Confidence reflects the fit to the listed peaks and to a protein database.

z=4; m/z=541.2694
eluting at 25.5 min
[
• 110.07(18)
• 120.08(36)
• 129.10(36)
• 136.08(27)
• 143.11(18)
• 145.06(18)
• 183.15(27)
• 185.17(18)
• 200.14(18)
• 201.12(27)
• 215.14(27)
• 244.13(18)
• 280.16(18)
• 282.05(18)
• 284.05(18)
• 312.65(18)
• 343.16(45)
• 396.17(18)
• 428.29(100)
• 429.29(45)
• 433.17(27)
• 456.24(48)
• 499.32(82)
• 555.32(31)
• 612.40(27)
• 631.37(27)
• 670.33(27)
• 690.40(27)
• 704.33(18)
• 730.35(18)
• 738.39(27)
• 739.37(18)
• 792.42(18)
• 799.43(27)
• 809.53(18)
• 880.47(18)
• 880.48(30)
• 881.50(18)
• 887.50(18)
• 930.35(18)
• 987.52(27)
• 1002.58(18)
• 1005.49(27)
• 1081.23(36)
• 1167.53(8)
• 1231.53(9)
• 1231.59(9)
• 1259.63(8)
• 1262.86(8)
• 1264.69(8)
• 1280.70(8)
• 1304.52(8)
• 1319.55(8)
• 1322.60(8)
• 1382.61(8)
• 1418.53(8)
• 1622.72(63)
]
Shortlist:
- DINIVSNASC(+57.02)TTNC(+57.02)LAPLAK 90%
Modifications: carbamidomethylation on C10 and carbamidomethylation on C14
Theoretical neutral mass: 2161.0507 Da
Mass error: -1.0 ppm
Bond coverage: 7 of 19
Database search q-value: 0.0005
Order taken from the database: D1-N3, S6-T11, T12-C14, P17-K20
Interpreted peaks:
y1-H2O: 129.10
a2: 201.12
b3: 343.16
y4: 428.29
b4: 456.24
y5: 499.32
b5: 555.32
y6: 612.40
b7-H2O: 738.39
b7-NH3: 739.37
y9: 987.52
y11-NH3: 1231.59

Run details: Schwanniomyces etchellsii was grown in freshwater-based (YPD) or seawater-based (SW-YPD) medium and sampled at different growth stages. Proteomes were compared to find molecular features behind its halotolerance. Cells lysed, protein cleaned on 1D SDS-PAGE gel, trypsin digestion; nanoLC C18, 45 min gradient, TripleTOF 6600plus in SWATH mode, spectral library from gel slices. Experimental condition: organism: Schwanniomyces etchellsii; strain: CECT 11406; material: yeast cells. Proteolysis was carried out with trypsin. The data come from TripleTOF 6600+.